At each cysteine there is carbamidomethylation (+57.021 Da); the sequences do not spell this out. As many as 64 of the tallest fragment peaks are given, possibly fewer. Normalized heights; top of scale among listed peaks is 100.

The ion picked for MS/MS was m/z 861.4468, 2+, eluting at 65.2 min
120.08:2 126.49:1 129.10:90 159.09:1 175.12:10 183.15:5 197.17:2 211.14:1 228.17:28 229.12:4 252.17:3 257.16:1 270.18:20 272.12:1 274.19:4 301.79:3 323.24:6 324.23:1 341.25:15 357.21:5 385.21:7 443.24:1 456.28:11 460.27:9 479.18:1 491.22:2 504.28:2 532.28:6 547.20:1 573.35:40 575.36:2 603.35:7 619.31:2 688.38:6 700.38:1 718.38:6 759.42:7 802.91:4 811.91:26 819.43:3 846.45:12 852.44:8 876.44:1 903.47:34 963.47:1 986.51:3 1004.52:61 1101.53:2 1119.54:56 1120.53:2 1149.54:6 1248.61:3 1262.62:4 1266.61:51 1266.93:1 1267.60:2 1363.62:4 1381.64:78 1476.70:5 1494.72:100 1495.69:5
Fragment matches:
175.12	y1 +R
274.19	y2 +V
460.27	y3 +W
573.35	y4 +L
688.38	y5 +D
759.42	y6 +A
846.45	y7 +S
903.47	y8 +G
1004.52	y9 +T
1119.54	y10 +D
1266.61	y11 +F
1381.64	y12 +D
1494.72	y13 +L
811.91	y14 2+ +K
228.17	b2 +VK
341.25	b3 +L
456.28	b4 +D
603.35	b5 +F
718.38	b6 +D
819.43	b7 +T
876.44	b8 +G
1149.54	b11 +SAD
1262.62	b12 +L
257.16	y2-NH3
443.24	y3-NH3
986.51	y9-H2O
1101.53	y10-H2O
1248.61	y11-H2O
1363.62	y12-H2O
1476.70	y13-H2O
802.91	y14-H2O 2+
211.14	b2-NH3
323.24	b3-H2O
324.23	b3-NH3
575.36	a5
852.44	precursor-H2O 2+
229.12	int. LD
357.21	int. KLD
479.18	int. DFDT
491.22	int. LDFD
504.28	int. KLDF
120.08	imm. F
159.09	imm. W
Leading candidate: VKLDFDTGSADLWVR (0.99)
Mods: none
Molecular formula: C78H120N20O24
Theoretical neutral mass: 1720.8784 Da
Backbone bonds with an ion: 14 of 14
Protein match: Peptidase A1 domain-containing protein (SMACR_07843, A0A8S8ZLD4)
Residues: 130-144
Taxon: Sordaria macrospora
Measured neutral mass: 1720.879 Da
Order taken from the database: none

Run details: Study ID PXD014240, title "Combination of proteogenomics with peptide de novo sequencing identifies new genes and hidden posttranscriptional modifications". The sample under study is from Sordaria macrospora. Protease used: trypsin.